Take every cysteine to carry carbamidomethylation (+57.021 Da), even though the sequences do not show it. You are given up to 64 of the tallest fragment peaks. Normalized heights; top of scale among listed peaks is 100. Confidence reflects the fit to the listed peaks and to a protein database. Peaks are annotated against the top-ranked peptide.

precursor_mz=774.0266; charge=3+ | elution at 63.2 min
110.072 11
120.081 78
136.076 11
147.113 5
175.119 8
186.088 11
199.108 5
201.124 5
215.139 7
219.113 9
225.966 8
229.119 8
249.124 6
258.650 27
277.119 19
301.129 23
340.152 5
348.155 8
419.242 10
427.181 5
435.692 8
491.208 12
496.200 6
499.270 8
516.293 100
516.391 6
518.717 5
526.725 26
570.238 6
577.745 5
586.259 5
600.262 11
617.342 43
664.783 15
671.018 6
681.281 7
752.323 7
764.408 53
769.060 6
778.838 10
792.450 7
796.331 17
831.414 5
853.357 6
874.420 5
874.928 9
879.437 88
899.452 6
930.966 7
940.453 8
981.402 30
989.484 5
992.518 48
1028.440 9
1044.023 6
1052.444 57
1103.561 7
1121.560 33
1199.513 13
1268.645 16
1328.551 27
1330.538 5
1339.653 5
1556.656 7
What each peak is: 175.119: y1 +R | 419.242: y3 +PF | 516.293: y4 +P | 258.650: y4^2 | 617.342: y5 +T | 764.408: y6 +F | 879.437: y7 +D | 992.518: y8 +I | 1121.560: y9 +E | 1268.645: y10 +F | 1339.653: y11 +A | 301.129: b2 +YH | 570.238: b5 +PDG | 796.331: b7 +PE | 853.357: b8 +G | 427.181: b8^2 | 981.402: b9 +Q | 491.208: b9^2 | 1052.444: b10 +A | 526.725: b10^2 | 1199.513: b11 +F | 600.262: b11^2 | 1328.551: b12 +E | 664.783: b12^2 | 1556.656: b14 +ID | 778.838: b14^2 | 499.270: y4-NH3 | 1103.561: y9-H2O | 186.088: int GQ | 199.108: int TP | 201.124: int ID-CO | 219.113: int AF | 229.119: int ID | 249.124: int FT | 277.119: int FE | 348.155: int AFE | 110.072: H immonium | 120.081: F immonium | 136.076: Y immonium
Peptide: YHPDGPEGQAFEIDFTPPFR, 99%
Precursor error: -0.7 ppm; Bond coverage: 14 of 19; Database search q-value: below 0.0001; Precursor neutral mass: 2319.058 Da; Order taken from the database: Y1-H2, P3-G5, P6-E7, P18-F19

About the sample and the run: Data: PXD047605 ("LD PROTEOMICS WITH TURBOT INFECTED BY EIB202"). Sampled organism(s): Scophthalmus maximus. Sample conditions: material: liver lipid droplets; time: 48 hours post-injection; treatment: PBS injection (control). Digest: trypsin. How were the spectra acquired? On Q Exactive HF, using HCD.